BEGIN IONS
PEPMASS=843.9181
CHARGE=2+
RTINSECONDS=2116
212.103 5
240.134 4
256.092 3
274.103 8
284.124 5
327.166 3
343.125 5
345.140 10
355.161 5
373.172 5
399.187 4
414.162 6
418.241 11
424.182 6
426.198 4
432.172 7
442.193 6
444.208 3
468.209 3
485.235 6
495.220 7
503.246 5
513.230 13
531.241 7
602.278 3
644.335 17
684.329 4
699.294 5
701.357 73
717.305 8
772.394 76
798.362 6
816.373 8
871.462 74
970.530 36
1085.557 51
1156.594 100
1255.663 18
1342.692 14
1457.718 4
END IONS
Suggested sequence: ASADSVADVVAGPEGSVR (0.99)
Calculated monoisotopic mass: 1685.8220 Da
Precursor mass error: -0.2 ppm
Explained intensity: 92%
Backbone bonds with an ion: 11 of 17
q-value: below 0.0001
Protein: Uncharacterized protein (CTHT_0054260, G0SBP0)
Precursor neutral mass: 1685.822 Da
Matched peaks: 212.103 -> b3-H2O, 256.092 -> internal SAD-H2O, 274.103 -> internal SAD, 284.124 -> internal GPE, 345.140 -> b4, 355.161 -> internal AGPE, 373.172 -> internal ADSV, 414.162 -> b5-H2O, 418.241 -> y4, 432.172 -> b5, 503.246 -> a6, 513.230 -> b6-H2O, 531.241 -> b6, 602.278 -> b7, 644.335 -> y6, 684.329 -> y7-NH3, 699.294 -> b8-H2O, 701.357 -> y7, 717.305 -> b8, 772.394 -> y8, 798.362 -> b9-H2O, 816.373 -> b9, 871.462 -> y9, 970.530 -> y10, 1085.557 -> y11, 1156.594 -> y12, 1255.663 -> y13, 1342.692 -> y14, 1457.718 -> y15

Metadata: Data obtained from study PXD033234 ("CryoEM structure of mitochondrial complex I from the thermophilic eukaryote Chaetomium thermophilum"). The sample derives from Thermochaetoides thermophila. Recorded for this sample: material: purified mitochondrial complex I. Proteolysis was carried out with trypsin. Instrument = Orbitrap Fusion Lumos; fragmentation = HCD.